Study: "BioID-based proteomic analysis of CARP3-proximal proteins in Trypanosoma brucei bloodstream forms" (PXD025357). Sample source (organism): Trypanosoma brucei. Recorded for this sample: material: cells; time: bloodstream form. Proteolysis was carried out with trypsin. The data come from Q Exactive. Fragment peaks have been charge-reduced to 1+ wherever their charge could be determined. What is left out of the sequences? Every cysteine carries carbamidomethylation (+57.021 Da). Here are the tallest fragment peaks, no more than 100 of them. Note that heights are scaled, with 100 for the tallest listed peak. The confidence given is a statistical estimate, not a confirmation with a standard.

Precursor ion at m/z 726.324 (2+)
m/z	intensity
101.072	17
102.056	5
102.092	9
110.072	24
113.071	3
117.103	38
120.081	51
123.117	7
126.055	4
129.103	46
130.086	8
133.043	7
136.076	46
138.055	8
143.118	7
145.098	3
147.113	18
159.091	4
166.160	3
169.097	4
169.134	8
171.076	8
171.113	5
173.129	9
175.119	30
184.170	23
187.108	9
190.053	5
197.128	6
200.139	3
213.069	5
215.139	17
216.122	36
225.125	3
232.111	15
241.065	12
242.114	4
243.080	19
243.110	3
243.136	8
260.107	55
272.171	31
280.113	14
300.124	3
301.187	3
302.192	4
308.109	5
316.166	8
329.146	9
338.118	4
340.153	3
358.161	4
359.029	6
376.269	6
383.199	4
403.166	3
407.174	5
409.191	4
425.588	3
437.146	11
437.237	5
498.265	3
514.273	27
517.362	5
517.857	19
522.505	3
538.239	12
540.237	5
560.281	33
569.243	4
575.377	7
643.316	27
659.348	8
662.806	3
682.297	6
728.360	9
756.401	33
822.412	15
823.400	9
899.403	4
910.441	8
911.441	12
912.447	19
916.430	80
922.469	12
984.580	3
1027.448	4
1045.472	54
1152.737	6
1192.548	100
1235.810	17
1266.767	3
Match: VCFECLENQPR
Conf.: 0.99
PTMs: only the fixed ones
Elemental formula: C60H94N18O20S2
Bonds covered: 8 of 10
Source protein: ADP-ribosylation factor GTPase activating protein, putative (Tb11.01.0920, Q384B0)
Residues the ladder does not order: V1-C2, N8-Q9
Peaks accounted for: 1192.548 [y9+]; 916.430 [y7+]; 260.107 [b2+]; 1045.472 [y8+]; 120.081 [F immonium]; 756.401 [y6+]; 272.171 [y2+]; 175.119 [y1+]; 643.316 [y5+]; 514.273 [y4+]; 215.139 [int LE-CO]; 101.072 [Q immonium]; 232.111 [a2+]; 437.146 [int CFE]; 243.136 [int LE]; 133.043 [C(cam) immonium]; 407.174 [b3+]; 102.056 [E immonium]; 899.403 [y7-NH3+]; 403.166 [int ECL]; 225.125 [int LE-H2O]; 243.110 [int NQ]